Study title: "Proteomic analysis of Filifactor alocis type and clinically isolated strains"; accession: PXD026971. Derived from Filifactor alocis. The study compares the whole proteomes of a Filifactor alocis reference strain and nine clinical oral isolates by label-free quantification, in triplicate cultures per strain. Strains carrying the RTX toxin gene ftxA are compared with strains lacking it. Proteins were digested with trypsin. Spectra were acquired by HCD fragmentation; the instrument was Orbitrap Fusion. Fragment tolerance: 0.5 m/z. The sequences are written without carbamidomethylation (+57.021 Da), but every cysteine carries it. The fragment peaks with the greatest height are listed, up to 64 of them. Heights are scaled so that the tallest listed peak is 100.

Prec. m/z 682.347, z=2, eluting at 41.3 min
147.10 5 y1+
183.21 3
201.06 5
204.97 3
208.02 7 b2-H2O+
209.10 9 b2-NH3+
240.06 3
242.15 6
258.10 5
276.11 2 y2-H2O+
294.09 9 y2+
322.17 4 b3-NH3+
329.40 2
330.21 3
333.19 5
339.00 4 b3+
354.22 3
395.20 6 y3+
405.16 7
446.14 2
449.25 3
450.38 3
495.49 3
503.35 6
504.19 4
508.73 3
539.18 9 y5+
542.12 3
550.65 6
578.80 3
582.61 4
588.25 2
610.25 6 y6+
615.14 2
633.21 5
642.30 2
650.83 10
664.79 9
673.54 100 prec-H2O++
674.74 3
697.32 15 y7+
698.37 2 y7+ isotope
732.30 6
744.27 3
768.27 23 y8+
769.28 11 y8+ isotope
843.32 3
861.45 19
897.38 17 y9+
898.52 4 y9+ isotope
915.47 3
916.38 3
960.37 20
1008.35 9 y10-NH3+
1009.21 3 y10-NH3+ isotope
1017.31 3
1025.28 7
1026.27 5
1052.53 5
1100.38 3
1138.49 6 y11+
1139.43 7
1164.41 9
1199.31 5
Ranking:
#1 QPIQEASAGSTFK (confidence 0.99)
Mods: none
Chemical formula: C59H94N16O21
Calculated monoisotopic mass: 1362.6779 Da
Explained intensity: 54%
Backbone bonds with an ion: 10 of 12
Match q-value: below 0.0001
Taxon: Filifactor alocis
Measured neutral mass: 1362.679 Da
Order not fixed by the main ion series: Q1-P2, G9-S10